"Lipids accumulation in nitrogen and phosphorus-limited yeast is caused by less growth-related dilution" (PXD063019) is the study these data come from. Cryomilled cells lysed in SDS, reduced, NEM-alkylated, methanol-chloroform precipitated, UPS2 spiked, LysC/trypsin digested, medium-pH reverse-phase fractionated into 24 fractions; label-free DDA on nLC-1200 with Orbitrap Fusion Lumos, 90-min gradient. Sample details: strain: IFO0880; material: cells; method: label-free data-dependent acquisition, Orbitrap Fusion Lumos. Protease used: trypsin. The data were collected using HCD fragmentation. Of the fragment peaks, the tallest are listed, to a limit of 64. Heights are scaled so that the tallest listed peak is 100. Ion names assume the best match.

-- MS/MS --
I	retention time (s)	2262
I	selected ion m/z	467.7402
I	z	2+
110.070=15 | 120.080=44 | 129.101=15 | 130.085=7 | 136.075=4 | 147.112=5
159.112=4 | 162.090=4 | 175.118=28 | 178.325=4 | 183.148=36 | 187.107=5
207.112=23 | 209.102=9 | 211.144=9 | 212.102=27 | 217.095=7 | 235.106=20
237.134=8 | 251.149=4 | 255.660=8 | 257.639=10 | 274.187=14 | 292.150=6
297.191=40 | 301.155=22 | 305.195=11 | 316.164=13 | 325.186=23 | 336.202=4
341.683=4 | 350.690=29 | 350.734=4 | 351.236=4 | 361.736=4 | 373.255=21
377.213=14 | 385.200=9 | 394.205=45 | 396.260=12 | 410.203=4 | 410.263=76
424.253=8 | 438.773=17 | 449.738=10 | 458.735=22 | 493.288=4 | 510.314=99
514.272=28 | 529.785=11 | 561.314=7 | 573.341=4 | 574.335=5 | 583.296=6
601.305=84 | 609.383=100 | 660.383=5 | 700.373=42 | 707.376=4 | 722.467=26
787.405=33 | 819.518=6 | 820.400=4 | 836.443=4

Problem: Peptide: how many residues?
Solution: Number of residues: 8.

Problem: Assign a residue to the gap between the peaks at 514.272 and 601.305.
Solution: Spacing 87.033 -> serine (S), residue mass 87.032.

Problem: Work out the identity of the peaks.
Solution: 110.07: immonium H, 120.08: immonium F, 159.11: internal SV-CO, 175.12: y1, 187.11: internal SV, 207.11: a2, 217.10: b2-H2O, 235.11: b2, 257.64: y4(2+), 292.15: y5-H2O(2+), 301.16: y5(2+), 316.16: b3-H2O, 341.68: y6-H2O(2+), 350.69: y6(2+), 377.21: y3, 385.20: y7-H2O(2+), 394.21: y7(2+), 458.74: p-H2O(2+), 514.27: y4, 583.30: y5-H2O, 601.31: y5, 700.37: y6, 787.41: y7

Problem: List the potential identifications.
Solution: {"FSVSHTTR": "99%"}